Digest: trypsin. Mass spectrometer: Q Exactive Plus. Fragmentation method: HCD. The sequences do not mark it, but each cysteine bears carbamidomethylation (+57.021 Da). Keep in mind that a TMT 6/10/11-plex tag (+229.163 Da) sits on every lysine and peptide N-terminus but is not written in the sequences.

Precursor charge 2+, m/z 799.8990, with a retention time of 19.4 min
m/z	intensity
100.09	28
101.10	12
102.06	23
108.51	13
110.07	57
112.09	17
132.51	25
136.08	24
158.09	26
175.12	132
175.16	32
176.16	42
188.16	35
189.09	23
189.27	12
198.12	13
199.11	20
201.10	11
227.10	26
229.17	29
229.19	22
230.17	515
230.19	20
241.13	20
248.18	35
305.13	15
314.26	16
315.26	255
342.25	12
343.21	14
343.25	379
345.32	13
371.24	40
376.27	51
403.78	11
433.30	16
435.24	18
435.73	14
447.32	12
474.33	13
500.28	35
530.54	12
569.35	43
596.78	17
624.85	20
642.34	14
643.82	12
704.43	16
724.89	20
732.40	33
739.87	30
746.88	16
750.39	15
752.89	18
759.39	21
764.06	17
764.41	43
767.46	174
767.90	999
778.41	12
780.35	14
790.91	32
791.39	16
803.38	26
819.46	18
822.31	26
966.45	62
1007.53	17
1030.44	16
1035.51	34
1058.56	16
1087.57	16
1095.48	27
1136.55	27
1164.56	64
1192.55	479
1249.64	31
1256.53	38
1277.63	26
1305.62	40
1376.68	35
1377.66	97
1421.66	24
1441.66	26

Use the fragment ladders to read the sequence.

The 2+ precursor at m/z 799.8990 corresponds to a neutral mass of 1597.783 Da.

The y series goes from the C-terminus, and its starting value is water plus a proton (19.018):
y1 175.12: +156.10 = R
y3 435.24: +260.12 = possibly L/I + M(+15.99), or P + Y
y? 780.35: +345.11 = an unassigned stretch
y? 1030.44: +250.09 = possibly S + Y
y? 1256.53: +226.09 = possibly E + P
Difference between MH+ and the last y ion: 342.26 = L/I with the terminal +229.16

In the b series, reading runs from the N-terminus and begins at a proton (1.007):
b1 343.25: +342.24 = L/I with the terminal +229.16
b3 569.35: +226.10 = possibly E + P
b4 732.40: +163.05 = Y
b? 1035.51: +303.11 = an unassigned stretch
b? 1164.56: +129.05 = E
b? 1277.63: +113.07 = L/I
Spacing between the final b ion and MH+ minus water: 303.15 = possibly F + R, or M(+15.99) + R

Between the cleavages of b 732.40 and y 780.35, by the precursor mass: 87.05 = S
Between the cleavages of b 1035.51 and y 780.35, by the precursor mass: 216.06 = possibly D + T, or E + S
Between the cleavages of b 1277.63 and y 175.12, by the precursor mass: 147.05 = M(+15.99)

Reading, N- to C-terminus: L[226.10 Da]YS[216.06 Da]ELM(ox)R (unresolved stretches are given as masses). Mass does not tell L from I, so L stands for either.

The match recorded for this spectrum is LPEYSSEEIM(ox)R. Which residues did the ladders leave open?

PE accounts for the 226.10 gap (calc. 226.095).
SE accounts for the 216.06 gap (calc. 216.075).
Peptide mass: 1597.786 Da (calculated).

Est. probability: 99%
Annotated peaks: 767.90 is p-CH4SO 2+, 230.17 is intact tag, 1192.55 is y10-CH4SO, 343.25 is b1, 315.26 is a1, 175.12 is y1, 1164.56 is b8, 966.45 is y8-CH4SO, 569.35 is b3, 371.24 is y3-CH4SO, 1256.53 is y10, 500.28 is y4-CH4SO, 1035.51 is b7, 732.40 is b4, 790.91 is p-H2O 2+, 1249.64 is a9, 158.09 is y1-NH3, 803.38 is y7-CH4SO, 1277.63 is b9, 136.08 is immonium Y, 102.06 is immonium E, 435.24 is y3, 1007.53 is a7, 112.09 is immonium R-NH3, 791.39 is p-NH3 2+, 1030.44 is y8, 305.13 is y2-NH3, 780.35 is y6